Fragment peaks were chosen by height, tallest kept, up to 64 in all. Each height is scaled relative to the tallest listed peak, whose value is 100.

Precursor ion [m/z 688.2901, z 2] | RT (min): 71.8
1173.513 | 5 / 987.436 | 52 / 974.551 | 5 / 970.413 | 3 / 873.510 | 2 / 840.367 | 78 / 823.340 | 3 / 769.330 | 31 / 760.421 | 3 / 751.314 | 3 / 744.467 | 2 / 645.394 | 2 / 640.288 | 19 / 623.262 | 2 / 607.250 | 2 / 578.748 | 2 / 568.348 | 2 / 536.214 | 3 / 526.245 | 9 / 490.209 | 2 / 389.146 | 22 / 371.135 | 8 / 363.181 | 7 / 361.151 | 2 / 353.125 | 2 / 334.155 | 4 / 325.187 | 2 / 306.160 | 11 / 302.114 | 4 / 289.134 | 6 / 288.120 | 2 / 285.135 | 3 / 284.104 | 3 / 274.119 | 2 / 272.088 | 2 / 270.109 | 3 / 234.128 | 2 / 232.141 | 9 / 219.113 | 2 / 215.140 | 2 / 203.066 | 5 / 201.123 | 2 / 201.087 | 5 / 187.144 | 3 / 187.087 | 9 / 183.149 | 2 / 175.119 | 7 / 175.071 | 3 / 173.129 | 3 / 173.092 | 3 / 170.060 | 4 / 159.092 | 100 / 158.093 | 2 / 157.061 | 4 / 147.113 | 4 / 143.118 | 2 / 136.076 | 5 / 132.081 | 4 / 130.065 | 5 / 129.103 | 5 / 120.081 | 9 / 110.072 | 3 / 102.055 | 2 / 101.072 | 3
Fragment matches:
mz,ion
102.055,imm. E
120.081,imm. F
136.076,imm. Y
158.093,y1-NH3
159.092,imm. W
173.092,internal AE-CO
175.071,a2
175.119,y1
201.087,internal AE
203.066,b2
219.113,internal FA
232.141,y2
274.119,internal DW-CO
302.114,internal DW
306.160,internal WF-CO
334.155,internal WF
361.151,a3
363.181,y3
371.135,b3-H2O
389.146,b3
526.245,y4
536.214,b4
578.748,y9-NH3^2
607.250,b5
623.262,y5-NH3
640.288,y5
751.314,y6-H2O
769.330,y6
823.340,y7-NH3
840.367,y7
970.413,y8-NH3
987.436,y8
1173.513,y9
Match: SDWFAENYMGR 99%
PTMs: none
Theoretical neutral mass: 1374.5663 Da
Explained intensity: 81%
Backbone bonds with an ion: 9 of 10
Source protein: Trifunctional enzyme subunit beta, mitochondrial (HADHB, P55084)
Residues: 395-405
Protein's organism: Homo sapiens
Order not fixed by the main ion series: S1-D2

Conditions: The sample material stems from Homo sapiens. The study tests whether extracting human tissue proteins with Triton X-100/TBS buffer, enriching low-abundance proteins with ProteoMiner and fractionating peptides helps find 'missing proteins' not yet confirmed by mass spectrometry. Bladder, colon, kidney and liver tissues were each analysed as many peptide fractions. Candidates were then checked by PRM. Recorded for this sample: material: bladder tissue; method: LC-MS/MS, Q Exactive HF. Peptides were fragmented with HCD.